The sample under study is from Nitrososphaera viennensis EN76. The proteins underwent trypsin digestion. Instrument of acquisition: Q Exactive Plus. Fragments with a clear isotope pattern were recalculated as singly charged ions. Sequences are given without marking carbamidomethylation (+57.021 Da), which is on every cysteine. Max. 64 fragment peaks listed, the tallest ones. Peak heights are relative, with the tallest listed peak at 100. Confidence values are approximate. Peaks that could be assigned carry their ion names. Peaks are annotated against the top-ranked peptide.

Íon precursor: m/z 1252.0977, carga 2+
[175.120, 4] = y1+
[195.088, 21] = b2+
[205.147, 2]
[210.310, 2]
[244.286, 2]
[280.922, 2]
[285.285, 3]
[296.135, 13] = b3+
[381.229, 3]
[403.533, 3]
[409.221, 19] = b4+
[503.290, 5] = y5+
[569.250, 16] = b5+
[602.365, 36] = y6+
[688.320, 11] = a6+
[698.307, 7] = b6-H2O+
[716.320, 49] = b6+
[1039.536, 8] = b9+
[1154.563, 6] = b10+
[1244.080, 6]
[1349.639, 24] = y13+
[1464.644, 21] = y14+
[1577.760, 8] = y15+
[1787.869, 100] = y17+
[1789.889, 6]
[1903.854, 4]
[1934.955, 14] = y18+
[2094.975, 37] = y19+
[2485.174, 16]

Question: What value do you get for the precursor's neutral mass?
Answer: That works out to 2502.181 Da: (m/z − 1.00728) × 2.

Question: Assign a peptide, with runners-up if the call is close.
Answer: HGTICFPLIDSENSTNDVGSIAR, 99%

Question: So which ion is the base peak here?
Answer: The m/z 1787.869 peak is y17+, meaning the last 17 residues (PLIDSENSTNDVGSIAR), charge 1+.

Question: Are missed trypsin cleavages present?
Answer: No missed sites.

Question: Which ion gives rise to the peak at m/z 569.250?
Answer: m/z 569.250 corresponds to b5+, i.e. the first 5 residues (HGTIC), charge 1+.